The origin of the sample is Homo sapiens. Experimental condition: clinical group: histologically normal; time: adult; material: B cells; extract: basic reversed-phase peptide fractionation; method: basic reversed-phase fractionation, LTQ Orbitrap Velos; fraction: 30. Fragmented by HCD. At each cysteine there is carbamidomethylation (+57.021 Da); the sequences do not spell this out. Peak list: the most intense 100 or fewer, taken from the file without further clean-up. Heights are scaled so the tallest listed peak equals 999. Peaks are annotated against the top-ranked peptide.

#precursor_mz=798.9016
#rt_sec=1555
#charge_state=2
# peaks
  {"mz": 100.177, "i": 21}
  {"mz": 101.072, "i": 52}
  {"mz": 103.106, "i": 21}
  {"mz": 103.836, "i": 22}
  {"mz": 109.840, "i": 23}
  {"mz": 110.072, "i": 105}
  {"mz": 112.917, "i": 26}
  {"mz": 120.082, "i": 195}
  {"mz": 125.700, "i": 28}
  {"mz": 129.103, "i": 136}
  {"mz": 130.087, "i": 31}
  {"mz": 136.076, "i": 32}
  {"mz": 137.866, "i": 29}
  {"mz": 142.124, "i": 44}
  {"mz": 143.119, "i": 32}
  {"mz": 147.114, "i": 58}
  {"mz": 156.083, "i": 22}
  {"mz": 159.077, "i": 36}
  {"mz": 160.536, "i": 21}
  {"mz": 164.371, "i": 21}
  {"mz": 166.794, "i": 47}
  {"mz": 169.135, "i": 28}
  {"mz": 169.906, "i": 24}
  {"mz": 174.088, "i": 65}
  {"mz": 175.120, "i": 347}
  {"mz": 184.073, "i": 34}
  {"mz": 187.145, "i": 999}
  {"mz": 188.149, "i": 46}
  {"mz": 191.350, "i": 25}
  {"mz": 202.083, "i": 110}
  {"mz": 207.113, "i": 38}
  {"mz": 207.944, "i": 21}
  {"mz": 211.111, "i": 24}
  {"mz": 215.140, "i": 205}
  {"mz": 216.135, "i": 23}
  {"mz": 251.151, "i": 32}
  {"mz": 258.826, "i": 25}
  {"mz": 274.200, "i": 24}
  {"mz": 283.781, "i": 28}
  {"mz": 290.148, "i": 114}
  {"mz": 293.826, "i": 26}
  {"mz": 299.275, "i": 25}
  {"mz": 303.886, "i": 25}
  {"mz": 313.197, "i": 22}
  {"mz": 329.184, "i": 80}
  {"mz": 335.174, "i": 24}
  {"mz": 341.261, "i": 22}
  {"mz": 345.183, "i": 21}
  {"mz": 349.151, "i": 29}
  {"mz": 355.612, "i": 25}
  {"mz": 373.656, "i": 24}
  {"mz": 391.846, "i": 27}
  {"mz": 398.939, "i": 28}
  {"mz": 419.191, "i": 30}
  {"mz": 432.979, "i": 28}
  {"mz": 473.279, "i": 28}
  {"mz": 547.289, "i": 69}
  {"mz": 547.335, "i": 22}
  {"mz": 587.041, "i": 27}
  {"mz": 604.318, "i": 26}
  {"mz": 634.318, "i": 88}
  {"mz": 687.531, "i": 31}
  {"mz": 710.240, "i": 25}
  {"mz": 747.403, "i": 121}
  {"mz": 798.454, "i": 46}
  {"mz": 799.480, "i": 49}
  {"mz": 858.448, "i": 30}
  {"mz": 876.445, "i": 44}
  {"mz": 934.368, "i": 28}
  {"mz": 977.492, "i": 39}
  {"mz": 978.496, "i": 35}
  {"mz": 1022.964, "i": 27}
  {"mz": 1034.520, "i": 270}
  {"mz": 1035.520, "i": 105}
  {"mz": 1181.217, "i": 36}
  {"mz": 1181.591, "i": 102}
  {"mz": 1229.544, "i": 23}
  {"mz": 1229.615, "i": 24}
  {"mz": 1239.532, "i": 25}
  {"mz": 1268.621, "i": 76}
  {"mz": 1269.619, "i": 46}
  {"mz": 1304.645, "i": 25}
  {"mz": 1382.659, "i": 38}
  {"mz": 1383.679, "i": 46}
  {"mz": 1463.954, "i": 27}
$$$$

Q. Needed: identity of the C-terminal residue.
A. Arginine, symbol R.

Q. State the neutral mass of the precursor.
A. The expression (m/z − 1.00728) × 2 evaluates to 1595.789 Da.

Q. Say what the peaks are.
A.
175.120 → y1
290.148 → y2
419.191 → y3
547.289 → y4
634.318 → y5
747.403 → y6
876.445 → y7
977.492 → y8
1034.520 → y9
1181.591 → y10
1268.621 → y11
1382.659 → y12
215.140 → b2
329.184 → b3
187.145 → a2
159.077 → int GT
174.088 → int NS-CO
184.073 → int NS-H2O
202.083 → int NS
216.135 → int SK
349.151 → int NSF
120.082 → F immonium
188.149 → a2 M+1
978.496 → y8 M+1
1035.520 → y9 M+1
1269.619 → y11 M+1

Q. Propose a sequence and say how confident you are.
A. TINSFGTELSKEDR, 0.85 or TLNSFGTELSKEDR, 0.05
The sequence fits with Ile and with Leu.

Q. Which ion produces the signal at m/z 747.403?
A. Peak at m/z 747.403, assigned y6: the last 6 residues (LSKEDR), charge 1+.

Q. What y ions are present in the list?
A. y1, y2, y3, y4, y5, y6, y7, y8, y9, y10, y11 and y12.

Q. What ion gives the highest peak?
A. The signal at m/z 187.145 is annotated a2: the first 2 residues (TI), charge 1+, minus CO.

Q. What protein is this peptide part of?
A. V-type proton ATPase subunit d 1 (ATP6V0D1, P61421), residues 224 to 237 (not unique: other genes encoding it, 1).